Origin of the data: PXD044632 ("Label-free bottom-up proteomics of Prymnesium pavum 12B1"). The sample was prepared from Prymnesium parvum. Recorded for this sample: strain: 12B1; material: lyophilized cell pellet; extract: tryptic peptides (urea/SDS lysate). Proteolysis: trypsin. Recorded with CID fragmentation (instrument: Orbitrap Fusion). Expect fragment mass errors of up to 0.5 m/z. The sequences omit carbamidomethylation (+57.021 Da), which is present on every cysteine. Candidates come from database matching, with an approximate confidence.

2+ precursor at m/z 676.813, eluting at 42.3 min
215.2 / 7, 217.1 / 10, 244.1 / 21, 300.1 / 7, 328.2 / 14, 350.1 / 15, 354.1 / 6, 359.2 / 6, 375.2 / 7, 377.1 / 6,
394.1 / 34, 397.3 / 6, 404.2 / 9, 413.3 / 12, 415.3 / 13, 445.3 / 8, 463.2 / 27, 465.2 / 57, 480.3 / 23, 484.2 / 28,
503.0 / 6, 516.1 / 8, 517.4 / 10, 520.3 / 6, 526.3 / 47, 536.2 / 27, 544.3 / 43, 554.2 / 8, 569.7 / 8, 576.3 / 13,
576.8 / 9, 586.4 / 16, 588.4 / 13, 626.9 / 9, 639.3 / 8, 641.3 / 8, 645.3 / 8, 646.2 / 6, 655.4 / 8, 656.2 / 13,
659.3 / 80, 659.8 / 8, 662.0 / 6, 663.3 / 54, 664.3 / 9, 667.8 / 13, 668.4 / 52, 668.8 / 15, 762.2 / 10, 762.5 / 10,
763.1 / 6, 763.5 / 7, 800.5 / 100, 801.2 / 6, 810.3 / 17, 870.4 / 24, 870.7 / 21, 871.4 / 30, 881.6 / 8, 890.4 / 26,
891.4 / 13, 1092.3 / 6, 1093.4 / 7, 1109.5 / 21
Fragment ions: y2 (244.1); b3 (300.1); y3 (375.2); b4-18 (445.3); b4 (463.2); y5 (576.3); y11^2+ (641.3); y6-18 (645.3); y6 (663.3); y6 M+1 (664.3); parent-18^2+ (667.8); y8 (890.4); y8 M+1 (891.4); b10 (1109.5)
First choice: ANNYQVSSNMPK 0.99
Formula: C56H89N17O20S
Calculated mass: 1351.6190 Da
Backbone bonds with an ion: 7 of 11
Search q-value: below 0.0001
Protein's organism: Prymnesium parvum
Measured neutral mass: 1351.611 Da
Residues whose order the peaks leave open: Q5-V6, S8-N9, P11-K12